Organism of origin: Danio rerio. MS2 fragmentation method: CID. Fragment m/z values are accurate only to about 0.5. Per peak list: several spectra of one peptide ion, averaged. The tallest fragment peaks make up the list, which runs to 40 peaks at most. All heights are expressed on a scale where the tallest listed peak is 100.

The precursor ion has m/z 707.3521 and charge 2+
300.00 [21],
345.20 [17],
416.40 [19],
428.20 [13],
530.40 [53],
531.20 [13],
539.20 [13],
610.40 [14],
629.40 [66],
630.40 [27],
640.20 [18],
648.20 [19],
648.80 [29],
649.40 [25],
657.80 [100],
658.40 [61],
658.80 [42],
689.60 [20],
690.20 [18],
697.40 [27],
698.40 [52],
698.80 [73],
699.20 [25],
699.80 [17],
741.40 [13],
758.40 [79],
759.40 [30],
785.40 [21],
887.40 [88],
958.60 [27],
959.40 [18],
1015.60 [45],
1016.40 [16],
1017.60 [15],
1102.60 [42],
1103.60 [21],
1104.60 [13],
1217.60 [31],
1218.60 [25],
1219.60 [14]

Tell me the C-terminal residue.
The residue is arginine (R).

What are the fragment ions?
345.20  y3
416.40  y4
428.20  a5
530.40  y5
629.40  y6
630.40  y6 13C
657.80  y13 2+
698.80  prec-H2O 2+
741.40  y7-NH3
758.40  y7
759.40  y7 13C
785.40  b8
887.40  y8
958.60  y9
959.40  y9 13C
1015.60  y10
1016.40  y10 13C
1102.60  y11
1103.60  y11 13C
1217.60  y12
1218.60  y12 13C

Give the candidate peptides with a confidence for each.
- VPDSGAEEVNAAVR, 99%

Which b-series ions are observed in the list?
b8.

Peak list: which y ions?
y3, y4, y5, y6, y7, y8, y9, y10, y11, y12 and y13.